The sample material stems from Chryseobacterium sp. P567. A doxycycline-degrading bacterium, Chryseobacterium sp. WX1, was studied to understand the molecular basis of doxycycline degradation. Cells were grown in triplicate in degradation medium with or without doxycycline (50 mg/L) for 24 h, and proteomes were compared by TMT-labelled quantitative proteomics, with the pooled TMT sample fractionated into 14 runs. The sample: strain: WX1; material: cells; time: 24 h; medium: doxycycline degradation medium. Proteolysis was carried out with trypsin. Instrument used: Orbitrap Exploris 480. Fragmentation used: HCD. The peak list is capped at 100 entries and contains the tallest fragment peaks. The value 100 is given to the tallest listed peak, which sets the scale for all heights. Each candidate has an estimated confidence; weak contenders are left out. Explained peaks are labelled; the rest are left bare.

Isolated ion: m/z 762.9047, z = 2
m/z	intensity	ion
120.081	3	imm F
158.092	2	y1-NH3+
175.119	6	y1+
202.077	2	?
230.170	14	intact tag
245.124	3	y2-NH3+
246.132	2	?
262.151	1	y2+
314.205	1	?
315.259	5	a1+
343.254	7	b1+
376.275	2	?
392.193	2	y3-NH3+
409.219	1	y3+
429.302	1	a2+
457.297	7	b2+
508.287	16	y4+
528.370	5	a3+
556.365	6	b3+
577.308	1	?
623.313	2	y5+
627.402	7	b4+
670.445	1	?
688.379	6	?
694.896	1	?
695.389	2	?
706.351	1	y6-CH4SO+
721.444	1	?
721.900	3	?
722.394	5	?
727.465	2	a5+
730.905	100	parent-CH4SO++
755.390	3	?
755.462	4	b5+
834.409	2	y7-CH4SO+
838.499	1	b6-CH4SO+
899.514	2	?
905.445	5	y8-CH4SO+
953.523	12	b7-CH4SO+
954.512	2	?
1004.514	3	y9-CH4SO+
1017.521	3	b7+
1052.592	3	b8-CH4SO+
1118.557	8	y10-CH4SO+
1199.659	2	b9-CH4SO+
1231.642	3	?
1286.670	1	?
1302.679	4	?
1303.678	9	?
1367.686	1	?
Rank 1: (tmt)-LNVAQM(ox)DVFSR - secure, 99%
Chemical formula: C63[13C]4H110N17[15N]O20S | Backbone bonds with an ion: 10 of 10 | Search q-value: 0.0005